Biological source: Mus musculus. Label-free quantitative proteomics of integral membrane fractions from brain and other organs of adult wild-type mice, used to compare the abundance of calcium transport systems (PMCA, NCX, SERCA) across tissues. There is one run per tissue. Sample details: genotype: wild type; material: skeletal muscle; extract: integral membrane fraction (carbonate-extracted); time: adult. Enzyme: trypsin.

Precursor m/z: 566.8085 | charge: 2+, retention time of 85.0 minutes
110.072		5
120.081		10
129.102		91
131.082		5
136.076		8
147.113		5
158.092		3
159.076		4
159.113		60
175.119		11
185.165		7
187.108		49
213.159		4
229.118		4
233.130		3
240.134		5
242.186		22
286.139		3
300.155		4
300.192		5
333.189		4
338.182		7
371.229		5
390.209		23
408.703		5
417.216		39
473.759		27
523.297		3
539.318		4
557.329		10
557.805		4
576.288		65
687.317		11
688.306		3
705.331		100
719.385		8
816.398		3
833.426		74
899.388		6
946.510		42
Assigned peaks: 175.119 y1 +R, 333.189 y3 +TG, 390.209 y4 +G, 576.288 y5 +W, 705.331 y6 +E, 833.426 y7 +K, 417.216 y7^2+, 946.510 y8 +I, 473.759 y8^2+, 523.297 y9^2+ +V, 187.108 b2 +SV, 300.192 b3 +I, 557.329 b5 +KE, 158.092 y1-17, 687.317 y6-18, 688.306 y6-17, 816.398 y7-17, 408.703 y7-17^2+, 539.318 b5-18, 159.113 a2, 557.805 prec-18^2+, 131.082 internal-GT-28, 159.076 internal-GT, 185.165 internal-VI-28, 213.159 internal-VI, 242.186 internal-IK, 371.229 internal-IKE
Call: SVIKEWGTGR
Posterior probability: 99%
Alternatives: none found
Precursor mass error: -1.1 ppm
Intensity explained: 79%
Bond coverage: 8 of 9
Protein match: Sarcoplasmic/endoplasmic reticulum calcium ATPase 1 (Atp2a1, Q8R429)
Organism: Mus musculus
Measured neutral mass: 1131.602 Da